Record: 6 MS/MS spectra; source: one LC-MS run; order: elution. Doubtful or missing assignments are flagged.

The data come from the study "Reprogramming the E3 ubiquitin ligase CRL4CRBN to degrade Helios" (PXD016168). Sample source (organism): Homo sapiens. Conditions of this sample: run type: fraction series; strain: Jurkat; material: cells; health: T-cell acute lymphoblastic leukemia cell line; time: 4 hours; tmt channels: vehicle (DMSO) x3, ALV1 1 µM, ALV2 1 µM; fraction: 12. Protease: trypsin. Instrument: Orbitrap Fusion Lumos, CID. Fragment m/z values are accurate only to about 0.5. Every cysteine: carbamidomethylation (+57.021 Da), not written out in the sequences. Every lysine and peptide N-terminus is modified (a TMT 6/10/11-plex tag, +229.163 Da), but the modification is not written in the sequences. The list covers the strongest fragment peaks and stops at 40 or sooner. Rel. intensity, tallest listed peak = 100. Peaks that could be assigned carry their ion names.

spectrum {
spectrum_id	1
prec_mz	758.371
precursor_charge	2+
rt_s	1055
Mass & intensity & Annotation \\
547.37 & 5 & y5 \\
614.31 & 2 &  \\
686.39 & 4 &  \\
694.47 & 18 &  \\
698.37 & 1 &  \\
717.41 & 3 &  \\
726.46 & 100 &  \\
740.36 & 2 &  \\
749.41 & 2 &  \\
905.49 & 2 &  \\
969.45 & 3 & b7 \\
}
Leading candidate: TM[Oxidation]ATM[Oxidation]GDTLASR
Estimated probability: 60%
Competing matches: none of these (40%)

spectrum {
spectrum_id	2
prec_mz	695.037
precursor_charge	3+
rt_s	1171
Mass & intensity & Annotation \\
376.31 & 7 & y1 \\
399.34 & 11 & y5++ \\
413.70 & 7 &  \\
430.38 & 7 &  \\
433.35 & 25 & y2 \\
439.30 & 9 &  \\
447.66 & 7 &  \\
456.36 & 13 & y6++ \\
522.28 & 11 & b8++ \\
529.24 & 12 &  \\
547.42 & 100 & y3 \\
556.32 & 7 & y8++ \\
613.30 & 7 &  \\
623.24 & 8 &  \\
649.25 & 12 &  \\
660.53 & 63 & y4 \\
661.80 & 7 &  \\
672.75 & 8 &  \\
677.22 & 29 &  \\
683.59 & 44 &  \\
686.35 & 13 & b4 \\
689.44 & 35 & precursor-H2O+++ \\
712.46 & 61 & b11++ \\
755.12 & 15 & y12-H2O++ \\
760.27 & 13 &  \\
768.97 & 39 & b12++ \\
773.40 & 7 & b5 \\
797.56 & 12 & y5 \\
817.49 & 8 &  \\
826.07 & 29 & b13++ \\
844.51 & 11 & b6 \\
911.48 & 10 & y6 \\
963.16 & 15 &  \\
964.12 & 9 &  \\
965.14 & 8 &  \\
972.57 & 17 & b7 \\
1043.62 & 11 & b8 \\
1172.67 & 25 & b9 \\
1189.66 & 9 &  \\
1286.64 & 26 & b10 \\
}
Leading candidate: AQQESAQAENHLNGK
Estimated probability: 99%
Competing matches: none
PTMs: only the fixed ones
Calculated monoisotopic mass: 2082.0860 Da
Matched intensity: 71%
Stretches of unproven order: A1-E4

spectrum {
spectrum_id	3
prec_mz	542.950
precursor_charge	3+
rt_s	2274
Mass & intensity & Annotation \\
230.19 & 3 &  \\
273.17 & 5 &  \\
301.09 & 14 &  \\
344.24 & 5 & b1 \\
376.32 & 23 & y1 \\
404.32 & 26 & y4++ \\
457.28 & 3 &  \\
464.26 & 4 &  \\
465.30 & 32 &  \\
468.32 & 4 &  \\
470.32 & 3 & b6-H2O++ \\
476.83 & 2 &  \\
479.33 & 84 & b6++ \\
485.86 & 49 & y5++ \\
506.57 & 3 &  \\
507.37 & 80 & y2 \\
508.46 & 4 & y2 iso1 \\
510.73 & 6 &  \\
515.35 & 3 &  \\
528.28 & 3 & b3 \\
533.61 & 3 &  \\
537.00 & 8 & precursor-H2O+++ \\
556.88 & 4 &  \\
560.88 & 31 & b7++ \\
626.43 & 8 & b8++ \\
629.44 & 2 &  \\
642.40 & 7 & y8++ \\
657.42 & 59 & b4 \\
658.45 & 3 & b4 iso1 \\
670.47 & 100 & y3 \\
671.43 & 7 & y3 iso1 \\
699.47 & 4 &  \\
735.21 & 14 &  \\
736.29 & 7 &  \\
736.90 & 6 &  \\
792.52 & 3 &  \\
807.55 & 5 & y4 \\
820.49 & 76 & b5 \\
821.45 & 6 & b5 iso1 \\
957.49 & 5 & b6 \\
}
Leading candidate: NPSEYHYMK
Estimated probability: 99%
Competing matches: none
PTMs: only the fixed ones
Calculated monoisotopic mass: 1625.8278 Da
Matched intensity: 83%
Stretches of unproven order: P2-S3

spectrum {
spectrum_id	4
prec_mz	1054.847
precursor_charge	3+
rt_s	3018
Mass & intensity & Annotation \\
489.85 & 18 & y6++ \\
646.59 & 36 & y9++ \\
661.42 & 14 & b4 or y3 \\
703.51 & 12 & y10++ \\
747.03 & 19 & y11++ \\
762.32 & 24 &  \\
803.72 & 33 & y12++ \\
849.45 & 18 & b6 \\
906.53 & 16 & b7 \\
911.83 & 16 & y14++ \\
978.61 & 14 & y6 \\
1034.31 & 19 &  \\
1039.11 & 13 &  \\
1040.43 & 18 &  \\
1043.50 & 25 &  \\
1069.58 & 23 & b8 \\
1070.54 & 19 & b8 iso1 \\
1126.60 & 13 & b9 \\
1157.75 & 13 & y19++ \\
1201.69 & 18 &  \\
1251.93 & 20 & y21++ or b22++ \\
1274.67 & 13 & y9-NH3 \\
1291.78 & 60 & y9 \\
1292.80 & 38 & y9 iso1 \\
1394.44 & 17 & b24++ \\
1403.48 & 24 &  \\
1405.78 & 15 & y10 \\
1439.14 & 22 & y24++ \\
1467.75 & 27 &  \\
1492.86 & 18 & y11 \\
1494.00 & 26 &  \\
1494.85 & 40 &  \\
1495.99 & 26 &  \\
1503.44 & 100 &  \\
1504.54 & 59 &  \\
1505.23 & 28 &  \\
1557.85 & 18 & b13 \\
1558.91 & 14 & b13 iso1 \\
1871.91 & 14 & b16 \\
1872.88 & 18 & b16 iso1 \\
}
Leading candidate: GPNYTSGYGTNSELSNPSETESERK
Estimated probability: 99%
Competing matches: none
PTMs: only the fixed ones
Calculated monoisotopic mass: 3161.5155 Da
Matched intensity: 54%
Stretches of unproven order: P2-S6, T10-N11, S12-E13, P17-E19, T20-R24

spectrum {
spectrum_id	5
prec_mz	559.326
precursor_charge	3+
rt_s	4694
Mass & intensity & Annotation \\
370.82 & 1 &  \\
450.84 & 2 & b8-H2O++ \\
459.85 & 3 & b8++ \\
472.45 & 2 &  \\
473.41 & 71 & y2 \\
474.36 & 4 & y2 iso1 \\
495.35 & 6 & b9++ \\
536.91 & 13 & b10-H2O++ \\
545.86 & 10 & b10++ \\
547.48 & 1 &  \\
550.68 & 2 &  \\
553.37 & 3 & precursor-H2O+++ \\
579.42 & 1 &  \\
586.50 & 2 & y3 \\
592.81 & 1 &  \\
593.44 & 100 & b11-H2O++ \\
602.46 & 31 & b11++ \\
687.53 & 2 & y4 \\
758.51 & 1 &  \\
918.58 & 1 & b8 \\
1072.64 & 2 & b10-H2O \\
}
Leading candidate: GTGSADSIATLPK
Estimated probability: 90%
Competing matches: none
PTMs: only the fixed ones
Calculated monoisotopic mass: 1674.9558 Da
Matched intensity: 96%
Stretches of unproven order: G1-I8, P12-K13

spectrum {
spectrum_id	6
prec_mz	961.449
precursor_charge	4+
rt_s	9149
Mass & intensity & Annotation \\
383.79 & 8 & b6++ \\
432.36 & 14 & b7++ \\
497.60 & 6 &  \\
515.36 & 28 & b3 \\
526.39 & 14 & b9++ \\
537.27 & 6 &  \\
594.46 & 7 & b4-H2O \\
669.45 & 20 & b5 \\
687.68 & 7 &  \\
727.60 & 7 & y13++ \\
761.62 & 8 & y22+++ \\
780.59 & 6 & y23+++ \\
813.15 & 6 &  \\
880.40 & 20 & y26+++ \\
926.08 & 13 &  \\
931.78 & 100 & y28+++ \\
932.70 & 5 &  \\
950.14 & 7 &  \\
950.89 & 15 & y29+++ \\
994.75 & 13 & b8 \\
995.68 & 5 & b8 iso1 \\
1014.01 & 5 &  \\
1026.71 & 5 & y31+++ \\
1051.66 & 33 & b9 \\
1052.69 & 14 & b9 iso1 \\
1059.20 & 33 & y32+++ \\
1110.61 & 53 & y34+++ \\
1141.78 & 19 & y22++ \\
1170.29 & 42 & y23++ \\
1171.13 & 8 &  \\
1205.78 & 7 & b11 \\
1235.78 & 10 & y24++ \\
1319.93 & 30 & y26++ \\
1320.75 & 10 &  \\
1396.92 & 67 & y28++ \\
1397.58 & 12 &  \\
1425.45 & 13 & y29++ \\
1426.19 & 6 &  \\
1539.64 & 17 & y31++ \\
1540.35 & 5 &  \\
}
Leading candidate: ATIPGPPMGPGPAMGPEGAANMGTPMMPDNGAVHNDR
Estimated probability: 90%
Competing matches: none
PTMs: only the fixed ones
Calculated monoisotopic mass: 3841.7670 Da
Matched intensity: 86%
Stretches of unproven order: A1-I3, P4-G5, P10-G11, P12-A13, P16-T24, P25-R37